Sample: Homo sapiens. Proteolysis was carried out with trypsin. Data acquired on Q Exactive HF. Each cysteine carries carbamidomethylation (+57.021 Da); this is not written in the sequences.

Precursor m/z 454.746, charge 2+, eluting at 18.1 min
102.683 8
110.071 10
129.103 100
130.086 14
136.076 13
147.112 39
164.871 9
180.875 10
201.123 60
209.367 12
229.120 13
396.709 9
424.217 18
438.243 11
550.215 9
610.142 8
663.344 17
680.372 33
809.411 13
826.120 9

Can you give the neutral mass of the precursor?
That works out to 907.477 Da: (m/z − 1.00728) × 2.

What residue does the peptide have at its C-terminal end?
Lysine (K)

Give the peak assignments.
  147.112 y1+ +K
  424.217 y3+ +YN
  680.372 y5+ +QK
  809.411 y6+ +E
  229.120 b2+ +VE
  129.103 y1-H2O+
  130.086 y1-NH3+
  663.344 y5-NH3+
  201.123 a2+
  136.076 immonium Y

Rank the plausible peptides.
VEQKYNK [probable]